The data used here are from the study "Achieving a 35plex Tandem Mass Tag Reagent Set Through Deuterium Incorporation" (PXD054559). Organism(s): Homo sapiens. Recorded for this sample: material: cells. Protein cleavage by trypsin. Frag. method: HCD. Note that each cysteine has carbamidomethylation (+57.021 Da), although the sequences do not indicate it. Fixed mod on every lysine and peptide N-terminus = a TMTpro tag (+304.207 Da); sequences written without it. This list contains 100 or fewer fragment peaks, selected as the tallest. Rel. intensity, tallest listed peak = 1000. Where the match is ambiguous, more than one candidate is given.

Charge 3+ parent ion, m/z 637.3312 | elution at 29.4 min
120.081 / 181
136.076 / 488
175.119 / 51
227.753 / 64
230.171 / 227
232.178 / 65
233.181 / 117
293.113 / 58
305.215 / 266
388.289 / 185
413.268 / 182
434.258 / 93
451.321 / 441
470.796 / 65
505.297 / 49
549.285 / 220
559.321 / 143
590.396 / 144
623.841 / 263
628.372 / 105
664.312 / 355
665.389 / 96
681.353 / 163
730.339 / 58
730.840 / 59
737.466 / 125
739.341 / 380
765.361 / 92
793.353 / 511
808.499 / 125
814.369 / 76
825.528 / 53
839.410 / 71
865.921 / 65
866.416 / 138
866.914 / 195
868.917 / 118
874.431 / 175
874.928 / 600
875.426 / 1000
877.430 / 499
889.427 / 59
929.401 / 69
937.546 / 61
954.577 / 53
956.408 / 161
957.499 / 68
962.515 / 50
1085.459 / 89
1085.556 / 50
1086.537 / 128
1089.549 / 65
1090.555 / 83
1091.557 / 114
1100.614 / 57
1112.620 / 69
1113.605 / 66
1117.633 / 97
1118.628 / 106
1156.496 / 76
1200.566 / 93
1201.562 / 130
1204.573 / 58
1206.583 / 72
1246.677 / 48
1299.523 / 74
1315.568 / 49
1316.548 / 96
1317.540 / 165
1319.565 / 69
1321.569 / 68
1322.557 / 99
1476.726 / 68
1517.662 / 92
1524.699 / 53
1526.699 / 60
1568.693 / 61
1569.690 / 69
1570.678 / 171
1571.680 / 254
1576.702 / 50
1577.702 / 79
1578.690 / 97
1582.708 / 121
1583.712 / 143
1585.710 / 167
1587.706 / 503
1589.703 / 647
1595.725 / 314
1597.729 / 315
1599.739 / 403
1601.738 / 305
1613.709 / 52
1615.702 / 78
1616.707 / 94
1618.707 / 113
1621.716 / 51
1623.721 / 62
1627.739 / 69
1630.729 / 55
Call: EDDEYEAFRK
P(correct): 0.99
Theoretical neutral mass: 1908.9715 Da; Precursor error: +0.2 ppm; Bonds covered: 8 of 9; Order not shown by the fragments: F8-R9
Peak labels: 793.353 = b4 | 136.076 = imm(Y) | 451.321 = y1 | 664.312 = b3 | 305.215 = whole tag | 623.841 = y7(2+) | 549.285 = b2 | 413.268 = y4(2+) | 120.081 = imm(F) | 681.353 = y8(2+) | 590.396 = y2-NH3 | 559.321 = y6(2+) | 808.499 = y4-NH3 | 737.466 = y3-NH3 | 1118.628 = y6 13C | 1117.633 = y6 | 434.258 = b1 | 765.361 = a4 | 1085.459 = b6 | 1156.496 = b7 | 1476.726 = y9 | 937.546 = y5-NH3 | 730.840 = b9(2+) 13C | 730.339 = b9(2+) | 1100.614 = y6-NH3 | 954.577 = y5 | 825.528 = y4 | 1246.677 = y7